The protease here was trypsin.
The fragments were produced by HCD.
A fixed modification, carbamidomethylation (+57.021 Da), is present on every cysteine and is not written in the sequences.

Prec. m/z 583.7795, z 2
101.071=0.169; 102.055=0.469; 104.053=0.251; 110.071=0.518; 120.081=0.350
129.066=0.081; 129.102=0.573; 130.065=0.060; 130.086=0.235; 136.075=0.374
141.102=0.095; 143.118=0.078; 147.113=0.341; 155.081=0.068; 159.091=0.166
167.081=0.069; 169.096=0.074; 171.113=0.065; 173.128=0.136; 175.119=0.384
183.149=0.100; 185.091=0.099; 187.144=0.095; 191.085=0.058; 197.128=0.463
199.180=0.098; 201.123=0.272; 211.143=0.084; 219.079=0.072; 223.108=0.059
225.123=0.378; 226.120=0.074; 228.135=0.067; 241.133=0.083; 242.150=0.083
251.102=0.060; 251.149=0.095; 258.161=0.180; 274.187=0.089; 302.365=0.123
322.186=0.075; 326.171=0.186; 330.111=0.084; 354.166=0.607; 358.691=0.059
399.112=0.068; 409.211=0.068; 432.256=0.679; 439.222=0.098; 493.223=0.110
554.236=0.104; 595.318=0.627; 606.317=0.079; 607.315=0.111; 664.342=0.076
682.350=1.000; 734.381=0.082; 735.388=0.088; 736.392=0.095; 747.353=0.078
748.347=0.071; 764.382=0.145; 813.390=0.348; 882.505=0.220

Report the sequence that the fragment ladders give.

The precursor, m/z 583.7795 with charge state 2+, has neutral mass 1165.544 Da.

We read the y series from the C-terminus, starting from water plus a proton (19.018):
y1 175.119: +156.101 = R
y2 274.187: +99.068 = V
y4 432.256: +158.069 = tentatively A + S, or G + T, order unknown
y5 595.318: +163.062 = Y
y6 682.350: +87.032 = S
y7 813.390: +131.040 = M
Going from the last y ion to the whole peptide (MH+): 353.16 = an open gap

b-ion series, N-terminus onward, starting at 1.007 (a proton):
b(n) 225.123: +224.116 = an open gap
b(n) 354.166: +129.043 = E

That gives [gap 224.116]EMSY[gap 158.069]VR; these steps do not settle the rest.

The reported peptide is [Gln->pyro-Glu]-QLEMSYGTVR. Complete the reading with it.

The gap of 224.116 is [Gln->pyro-Glu]-QL, calculated 224.116.
The gap of 158.069 is GT, calculated 158.069.
Whole peptide: calculated 1165.544 Da, measured 1165.544.

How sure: 99%
Fragment annotation:
  175.119 y1 +R
  274.187 y2 +V
  432.256 y4 +GT
  595.318 y5 +Y
  682.350 y6 +S
  813.390 y7 +M
  225.123 b2 +[Gln->pyro-Glu]-QL
  354.166 b3 +E
  664.342 y6-H2O
  197.128 a2
  326.171 a3
  173.128 internal TV-CO
  191.085 internal MS-CO
  201.123 internal TV
  219.079 internal MS
  223.108 internal SY-CO
  251.102 internal SY
  101.071 imm. Q
  102.055 imm. E
  104.053 imm. M
  136.075 imm. Y